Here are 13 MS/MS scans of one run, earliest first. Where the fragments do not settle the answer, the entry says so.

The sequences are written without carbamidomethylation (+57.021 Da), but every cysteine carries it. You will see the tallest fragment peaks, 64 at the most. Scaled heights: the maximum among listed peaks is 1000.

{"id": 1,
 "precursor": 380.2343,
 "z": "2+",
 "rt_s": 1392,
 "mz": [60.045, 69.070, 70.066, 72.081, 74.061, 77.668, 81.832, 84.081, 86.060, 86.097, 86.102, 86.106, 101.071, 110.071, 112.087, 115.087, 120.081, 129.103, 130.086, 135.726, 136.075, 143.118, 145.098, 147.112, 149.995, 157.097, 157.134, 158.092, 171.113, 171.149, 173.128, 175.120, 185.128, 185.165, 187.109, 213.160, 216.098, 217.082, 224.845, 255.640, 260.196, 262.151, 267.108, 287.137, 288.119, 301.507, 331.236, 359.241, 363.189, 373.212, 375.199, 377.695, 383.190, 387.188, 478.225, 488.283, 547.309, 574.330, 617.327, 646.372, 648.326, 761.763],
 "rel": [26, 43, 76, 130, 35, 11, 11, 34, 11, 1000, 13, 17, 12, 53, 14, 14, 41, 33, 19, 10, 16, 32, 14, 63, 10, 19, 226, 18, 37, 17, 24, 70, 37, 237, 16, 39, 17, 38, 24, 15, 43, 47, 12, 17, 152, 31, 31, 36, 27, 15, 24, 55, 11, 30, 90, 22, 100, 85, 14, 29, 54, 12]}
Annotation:
* 147.112 = y1 +K
* 260.196 = y2 +I
* 331.236 = y3 +A
* 547.309 = y5 +SE
* 646.372 = y6 +V
* 213.160 = b2 +IV
* 129.103 = y1-H2O
* 130.086 = y1-NH3
* 185.165 = a2
* 157.134 = int. AI-CO
* 185.128 = int. AI
* 187.109 = int. VS
* 217.082 = int. SE
* 288.119 = int. SEA
* 387.188 = int. VSEA
* 60.045 = S immonium
* 72.081 = V immonium
* 84.081 = K-NH3 immonium
* 86.097 = L/I immonium
Leading candidate: IVSEAIK (0.70)
Neutral mass: 758.454 Da

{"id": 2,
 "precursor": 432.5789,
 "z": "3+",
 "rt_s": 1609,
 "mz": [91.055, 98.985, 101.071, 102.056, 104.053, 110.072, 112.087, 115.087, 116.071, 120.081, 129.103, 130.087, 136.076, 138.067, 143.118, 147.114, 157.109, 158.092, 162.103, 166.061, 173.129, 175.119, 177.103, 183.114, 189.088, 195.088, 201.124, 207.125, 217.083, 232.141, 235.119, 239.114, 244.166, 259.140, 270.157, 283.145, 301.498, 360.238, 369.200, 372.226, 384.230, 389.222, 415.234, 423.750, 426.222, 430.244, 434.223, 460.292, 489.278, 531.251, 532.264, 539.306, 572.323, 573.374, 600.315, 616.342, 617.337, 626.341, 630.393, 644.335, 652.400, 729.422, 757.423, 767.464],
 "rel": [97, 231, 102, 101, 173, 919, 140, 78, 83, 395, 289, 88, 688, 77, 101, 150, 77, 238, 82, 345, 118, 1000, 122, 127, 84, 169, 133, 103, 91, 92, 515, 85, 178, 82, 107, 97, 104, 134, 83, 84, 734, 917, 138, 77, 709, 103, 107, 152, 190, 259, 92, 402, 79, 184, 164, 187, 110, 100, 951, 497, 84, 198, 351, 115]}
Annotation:
* 175.119 = y1 +R
* 232.141 = y2 +G
* 489.278 = y5 +LSG
* 626.341 = y6 +H
* 157.109 = y1-H2O
* 158.092 = y1-NH3
* 110.072 = H immonium
* 112.087 = R-NH3 immonium
Leading candidate: RLATLDHLSGGR (0.40)
Neutral mass: 1294.715 Da

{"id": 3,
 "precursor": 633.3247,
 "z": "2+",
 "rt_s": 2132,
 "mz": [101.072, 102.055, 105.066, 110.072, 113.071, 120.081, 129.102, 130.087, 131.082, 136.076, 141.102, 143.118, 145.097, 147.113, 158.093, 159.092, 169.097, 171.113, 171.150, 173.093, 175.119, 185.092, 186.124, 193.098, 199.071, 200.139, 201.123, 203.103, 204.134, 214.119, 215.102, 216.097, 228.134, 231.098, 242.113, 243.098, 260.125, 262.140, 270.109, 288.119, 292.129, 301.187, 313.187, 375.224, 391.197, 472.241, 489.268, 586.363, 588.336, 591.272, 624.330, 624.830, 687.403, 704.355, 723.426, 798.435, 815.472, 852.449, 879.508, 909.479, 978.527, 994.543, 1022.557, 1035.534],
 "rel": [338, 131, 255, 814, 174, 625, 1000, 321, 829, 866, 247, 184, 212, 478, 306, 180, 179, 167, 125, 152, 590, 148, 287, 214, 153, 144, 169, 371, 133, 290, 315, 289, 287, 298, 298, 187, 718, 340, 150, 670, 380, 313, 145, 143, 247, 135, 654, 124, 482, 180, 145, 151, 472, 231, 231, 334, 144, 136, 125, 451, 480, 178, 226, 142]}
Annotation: none made
Leading candidate: no reliable match
Neutral mass: 1264.635 Da

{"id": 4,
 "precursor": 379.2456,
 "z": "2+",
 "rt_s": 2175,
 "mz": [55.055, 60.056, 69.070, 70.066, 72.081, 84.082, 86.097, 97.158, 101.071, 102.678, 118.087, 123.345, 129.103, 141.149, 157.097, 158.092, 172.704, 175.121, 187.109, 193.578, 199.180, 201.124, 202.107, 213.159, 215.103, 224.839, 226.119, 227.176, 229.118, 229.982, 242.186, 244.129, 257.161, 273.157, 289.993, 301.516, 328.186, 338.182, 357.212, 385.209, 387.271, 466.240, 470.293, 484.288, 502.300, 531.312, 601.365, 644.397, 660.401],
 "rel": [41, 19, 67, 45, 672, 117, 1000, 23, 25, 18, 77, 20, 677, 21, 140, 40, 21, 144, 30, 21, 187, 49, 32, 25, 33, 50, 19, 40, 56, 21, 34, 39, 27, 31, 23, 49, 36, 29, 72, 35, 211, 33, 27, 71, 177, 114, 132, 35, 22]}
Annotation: none made
Leading candidate: no peptide assigned
Neutral mass: 756.477 Da

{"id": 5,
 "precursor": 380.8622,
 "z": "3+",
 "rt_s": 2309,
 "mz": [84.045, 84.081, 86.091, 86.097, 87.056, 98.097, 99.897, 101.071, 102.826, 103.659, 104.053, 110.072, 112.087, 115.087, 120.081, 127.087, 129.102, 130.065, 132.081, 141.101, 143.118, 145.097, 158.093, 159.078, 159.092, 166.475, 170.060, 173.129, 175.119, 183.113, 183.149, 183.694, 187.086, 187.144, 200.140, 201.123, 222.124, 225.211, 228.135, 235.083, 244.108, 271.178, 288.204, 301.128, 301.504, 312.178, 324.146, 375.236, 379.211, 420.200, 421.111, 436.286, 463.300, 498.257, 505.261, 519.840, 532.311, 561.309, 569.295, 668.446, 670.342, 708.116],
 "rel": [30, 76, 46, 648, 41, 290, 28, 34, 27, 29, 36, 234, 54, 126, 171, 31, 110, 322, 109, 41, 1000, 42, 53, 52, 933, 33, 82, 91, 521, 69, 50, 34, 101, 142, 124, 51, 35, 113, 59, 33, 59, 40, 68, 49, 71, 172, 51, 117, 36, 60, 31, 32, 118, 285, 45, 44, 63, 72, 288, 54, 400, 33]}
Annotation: none made
Leading candidate: not identified
Neutral mass: 1139.565 Da

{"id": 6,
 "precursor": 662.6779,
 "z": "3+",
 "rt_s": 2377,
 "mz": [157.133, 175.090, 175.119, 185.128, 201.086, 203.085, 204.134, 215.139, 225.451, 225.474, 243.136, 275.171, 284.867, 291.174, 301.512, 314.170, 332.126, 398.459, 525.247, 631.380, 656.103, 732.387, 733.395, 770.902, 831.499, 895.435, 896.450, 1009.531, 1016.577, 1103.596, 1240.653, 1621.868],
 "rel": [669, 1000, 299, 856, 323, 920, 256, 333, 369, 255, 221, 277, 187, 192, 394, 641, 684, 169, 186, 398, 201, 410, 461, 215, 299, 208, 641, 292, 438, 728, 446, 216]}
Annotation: none made
Leading candidate: none found
Neutral mass: 1985.012 Da

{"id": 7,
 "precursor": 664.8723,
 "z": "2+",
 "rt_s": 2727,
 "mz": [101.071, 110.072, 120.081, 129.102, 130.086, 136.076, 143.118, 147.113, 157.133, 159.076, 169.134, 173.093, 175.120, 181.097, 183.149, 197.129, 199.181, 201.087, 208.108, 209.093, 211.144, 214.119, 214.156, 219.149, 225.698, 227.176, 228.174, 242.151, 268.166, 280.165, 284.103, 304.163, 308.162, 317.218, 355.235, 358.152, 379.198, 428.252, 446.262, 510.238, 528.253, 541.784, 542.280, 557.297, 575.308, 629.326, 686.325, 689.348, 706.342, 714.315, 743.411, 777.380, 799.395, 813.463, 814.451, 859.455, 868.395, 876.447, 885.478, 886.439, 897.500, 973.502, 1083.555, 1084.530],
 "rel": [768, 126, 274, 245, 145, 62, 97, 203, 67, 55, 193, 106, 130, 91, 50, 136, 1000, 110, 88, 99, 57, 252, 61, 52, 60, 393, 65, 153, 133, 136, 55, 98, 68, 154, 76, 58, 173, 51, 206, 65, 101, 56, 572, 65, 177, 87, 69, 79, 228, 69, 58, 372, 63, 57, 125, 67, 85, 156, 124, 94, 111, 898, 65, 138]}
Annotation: none made
Leading candidate: unidentified
Neutral mass: 1327.730 Da

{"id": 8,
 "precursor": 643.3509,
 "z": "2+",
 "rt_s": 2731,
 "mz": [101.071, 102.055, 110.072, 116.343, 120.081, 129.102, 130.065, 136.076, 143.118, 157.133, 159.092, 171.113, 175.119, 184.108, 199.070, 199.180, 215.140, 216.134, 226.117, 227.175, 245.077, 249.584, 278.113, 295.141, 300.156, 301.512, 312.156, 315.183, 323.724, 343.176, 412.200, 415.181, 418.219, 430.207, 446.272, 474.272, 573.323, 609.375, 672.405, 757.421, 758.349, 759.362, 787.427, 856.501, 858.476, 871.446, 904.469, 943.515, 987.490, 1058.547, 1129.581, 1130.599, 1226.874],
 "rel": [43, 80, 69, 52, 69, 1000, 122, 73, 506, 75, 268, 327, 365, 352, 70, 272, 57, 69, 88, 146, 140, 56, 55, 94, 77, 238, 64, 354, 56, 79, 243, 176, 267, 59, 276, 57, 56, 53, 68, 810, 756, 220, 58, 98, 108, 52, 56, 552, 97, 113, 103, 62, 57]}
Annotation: none made
Leading candidate: unassigned
Neutral mass: 1284.687 Da

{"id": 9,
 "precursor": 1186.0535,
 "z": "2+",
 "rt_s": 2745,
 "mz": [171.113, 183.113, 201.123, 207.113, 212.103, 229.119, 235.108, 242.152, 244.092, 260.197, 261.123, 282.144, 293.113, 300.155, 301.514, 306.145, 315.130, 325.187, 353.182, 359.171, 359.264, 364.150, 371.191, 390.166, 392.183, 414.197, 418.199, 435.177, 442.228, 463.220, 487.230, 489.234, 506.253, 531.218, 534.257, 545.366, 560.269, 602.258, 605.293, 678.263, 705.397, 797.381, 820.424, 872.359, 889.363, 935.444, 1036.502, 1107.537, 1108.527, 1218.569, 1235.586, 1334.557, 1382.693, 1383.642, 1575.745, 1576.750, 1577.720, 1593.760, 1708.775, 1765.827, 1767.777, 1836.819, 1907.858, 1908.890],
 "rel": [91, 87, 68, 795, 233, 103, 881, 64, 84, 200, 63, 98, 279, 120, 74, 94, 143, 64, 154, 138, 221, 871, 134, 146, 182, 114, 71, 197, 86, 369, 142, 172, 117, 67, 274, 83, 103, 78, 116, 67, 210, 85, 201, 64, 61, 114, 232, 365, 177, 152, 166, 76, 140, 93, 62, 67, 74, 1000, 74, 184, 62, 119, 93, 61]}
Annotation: none made
Leading candidate: none found
Neutral mass: 2370.092 Da

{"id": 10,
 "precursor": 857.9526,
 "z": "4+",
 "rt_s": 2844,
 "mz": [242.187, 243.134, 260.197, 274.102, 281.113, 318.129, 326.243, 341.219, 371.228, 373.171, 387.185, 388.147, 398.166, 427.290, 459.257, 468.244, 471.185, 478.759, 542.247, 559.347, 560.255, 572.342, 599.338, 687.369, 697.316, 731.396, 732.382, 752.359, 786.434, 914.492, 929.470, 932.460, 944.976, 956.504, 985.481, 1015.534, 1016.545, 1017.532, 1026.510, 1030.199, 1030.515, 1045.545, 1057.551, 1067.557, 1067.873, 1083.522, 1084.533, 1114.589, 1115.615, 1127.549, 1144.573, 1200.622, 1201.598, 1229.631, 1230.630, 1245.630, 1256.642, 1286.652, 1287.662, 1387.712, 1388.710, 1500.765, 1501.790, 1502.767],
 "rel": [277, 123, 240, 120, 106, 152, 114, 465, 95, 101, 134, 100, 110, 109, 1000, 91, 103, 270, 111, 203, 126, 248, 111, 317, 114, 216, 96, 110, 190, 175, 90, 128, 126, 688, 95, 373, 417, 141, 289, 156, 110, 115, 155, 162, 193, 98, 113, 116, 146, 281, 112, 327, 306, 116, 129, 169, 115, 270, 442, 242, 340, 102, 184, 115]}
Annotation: none made
Leading candidate: unidentified
Neutral mass: 3427.781 Da

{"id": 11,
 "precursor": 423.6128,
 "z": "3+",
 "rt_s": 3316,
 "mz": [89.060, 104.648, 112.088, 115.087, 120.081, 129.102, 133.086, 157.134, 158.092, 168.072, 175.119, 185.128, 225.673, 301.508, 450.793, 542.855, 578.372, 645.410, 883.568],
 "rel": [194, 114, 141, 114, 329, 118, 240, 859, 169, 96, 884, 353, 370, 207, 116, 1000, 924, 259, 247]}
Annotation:
* 175.119 = y1 +R
* 645.410 = y5
* 450.793 = y7²⁺ +VR
* 542.855 = y9²⁺ +AL
* 578.372 = y10²⁺ +A
* 185.128 = b2 +LA
* 158.092 = y1-NH3
* 157.134 = a2
* 112.088 = R-NH3 immonium
* 120.081 = F immonium
Leading candidate: LAALVRPFLLR (0.95)
Neutral mass: 1267.817 Da

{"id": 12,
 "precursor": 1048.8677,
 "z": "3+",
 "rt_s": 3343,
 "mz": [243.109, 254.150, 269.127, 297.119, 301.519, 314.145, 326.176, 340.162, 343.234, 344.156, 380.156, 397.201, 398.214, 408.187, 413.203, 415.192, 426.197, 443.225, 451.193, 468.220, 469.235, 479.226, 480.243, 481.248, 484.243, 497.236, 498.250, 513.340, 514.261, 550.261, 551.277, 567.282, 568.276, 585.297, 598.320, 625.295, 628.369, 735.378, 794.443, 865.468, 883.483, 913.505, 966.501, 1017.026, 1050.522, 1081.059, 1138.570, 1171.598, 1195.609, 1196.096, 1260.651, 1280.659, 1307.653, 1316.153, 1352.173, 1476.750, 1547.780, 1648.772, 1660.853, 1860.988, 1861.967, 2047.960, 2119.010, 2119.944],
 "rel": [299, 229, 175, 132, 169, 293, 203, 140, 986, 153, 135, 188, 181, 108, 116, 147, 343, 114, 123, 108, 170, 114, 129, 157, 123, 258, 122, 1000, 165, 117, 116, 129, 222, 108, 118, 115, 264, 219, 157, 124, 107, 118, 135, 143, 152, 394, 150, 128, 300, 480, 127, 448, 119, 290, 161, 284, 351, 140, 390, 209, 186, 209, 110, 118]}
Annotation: none made
Leading candidate: unassigned
Neutral mass: 3143.581 Da

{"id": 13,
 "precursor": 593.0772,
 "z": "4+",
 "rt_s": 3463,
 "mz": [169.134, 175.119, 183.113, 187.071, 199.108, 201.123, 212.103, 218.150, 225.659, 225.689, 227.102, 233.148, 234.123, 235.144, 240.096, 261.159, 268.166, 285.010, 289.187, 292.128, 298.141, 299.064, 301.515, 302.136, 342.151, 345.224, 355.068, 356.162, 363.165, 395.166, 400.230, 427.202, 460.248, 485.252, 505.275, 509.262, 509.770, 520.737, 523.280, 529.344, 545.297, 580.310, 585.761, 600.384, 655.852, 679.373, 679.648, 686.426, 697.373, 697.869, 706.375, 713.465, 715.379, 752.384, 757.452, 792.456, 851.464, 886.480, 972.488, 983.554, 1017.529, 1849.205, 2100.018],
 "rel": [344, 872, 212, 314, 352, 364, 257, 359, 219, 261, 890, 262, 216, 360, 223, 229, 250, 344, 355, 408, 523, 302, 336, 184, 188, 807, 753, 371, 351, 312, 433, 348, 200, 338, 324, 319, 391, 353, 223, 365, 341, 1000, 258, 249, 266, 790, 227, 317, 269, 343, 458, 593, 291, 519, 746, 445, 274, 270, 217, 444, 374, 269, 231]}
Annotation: none made
Leading candidate: none found
Neutral mass: 2368.280 Da

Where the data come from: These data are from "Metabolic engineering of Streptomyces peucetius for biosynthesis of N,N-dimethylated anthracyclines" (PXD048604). The sample under study is from Streptomyces peucetius subsp. caesius. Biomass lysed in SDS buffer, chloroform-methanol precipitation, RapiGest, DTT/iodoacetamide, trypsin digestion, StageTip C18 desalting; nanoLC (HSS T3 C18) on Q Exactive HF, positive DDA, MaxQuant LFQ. The digest was prepared with trypsin. The instrument in this experiment was Q Exactive HF; ions were fragmented by HCD.